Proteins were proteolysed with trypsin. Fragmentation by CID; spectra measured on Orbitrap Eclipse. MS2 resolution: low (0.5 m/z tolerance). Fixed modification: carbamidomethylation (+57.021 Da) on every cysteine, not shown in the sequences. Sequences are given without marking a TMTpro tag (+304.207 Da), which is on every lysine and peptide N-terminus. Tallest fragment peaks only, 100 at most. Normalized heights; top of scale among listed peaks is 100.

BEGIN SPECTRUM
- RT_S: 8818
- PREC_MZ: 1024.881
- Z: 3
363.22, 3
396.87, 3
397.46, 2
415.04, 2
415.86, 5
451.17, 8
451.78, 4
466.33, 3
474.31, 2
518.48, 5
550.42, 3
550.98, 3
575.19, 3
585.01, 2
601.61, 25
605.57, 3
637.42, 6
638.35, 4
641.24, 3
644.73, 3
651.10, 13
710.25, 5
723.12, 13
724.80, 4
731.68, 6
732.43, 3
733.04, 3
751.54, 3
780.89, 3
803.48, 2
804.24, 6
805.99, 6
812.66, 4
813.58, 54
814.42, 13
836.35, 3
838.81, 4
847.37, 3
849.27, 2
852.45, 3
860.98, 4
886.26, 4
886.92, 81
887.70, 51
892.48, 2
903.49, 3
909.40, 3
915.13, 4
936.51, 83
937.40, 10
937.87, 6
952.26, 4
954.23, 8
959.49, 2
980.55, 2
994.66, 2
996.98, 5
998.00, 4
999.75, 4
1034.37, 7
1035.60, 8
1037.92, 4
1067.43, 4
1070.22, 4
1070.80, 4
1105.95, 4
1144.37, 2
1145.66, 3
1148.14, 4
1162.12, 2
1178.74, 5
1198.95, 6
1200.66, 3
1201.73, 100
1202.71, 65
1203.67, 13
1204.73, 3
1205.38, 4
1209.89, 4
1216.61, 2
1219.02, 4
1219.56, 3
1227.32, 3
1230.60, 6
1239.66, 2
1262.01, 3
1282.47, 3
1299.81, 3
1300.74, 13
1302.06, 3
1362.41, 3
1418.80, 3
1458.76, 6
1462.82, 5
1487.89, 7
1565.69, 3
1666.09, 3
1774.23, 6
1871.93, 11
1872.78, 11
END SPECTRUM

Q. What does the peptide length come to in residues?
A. 21 amino acid residues.

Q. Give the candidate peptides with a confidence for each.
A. ASTDLQDYTYYFVPAPWLSVK (0.99)

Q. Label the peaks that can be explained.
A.
550.42,y2
601.61,y8(2+)
637.42,y3
651.10,y9(2+)
723.12,b10-18(2+)
805.99,y11(2+)
813.58,b11(2+)
886.92,b12(2+)
903.49,b6-17
936.51,y5 or b13(2+)
1035.60,b7
1201.73,y8
1202.71,y8 13C
1299.81,b9
1300.74,y9
1462.82,b10
1871.93,b13
1872.78,b13 13C